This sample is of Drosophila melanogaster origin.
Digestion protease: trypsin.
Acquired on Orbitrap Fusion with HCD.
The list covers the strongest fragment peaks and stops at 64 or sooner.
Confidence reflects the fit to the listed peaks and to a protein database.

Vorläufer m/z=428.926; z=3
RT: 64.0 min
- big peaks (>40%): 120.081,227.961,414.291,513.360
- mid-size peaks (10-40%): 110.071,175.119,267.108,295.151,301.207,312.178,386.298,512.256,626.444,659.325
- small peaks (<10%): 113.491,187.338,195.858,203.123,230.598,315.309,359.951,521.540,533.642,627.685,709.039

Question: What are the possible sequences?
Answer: {"[TMT6plex]-ALVIFAEHR": 0.99}

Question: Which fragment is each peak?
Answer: 110.071 -> H immonium | 120.081 -> F immonium | 175.119 -> y1 | 267.108 -> internal-EH | 295.151 -> y2-NH3 | 301.207 -> b1 | 312.178 -> y2 | 386.298 -> a2 | 414.291 -> b2 | 512.256 -> y4 | 513.360 -> b3 | 626.444 -> b4 | 659.325 -> y5

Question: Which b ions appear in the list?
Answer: b1, b2, b3 and b4.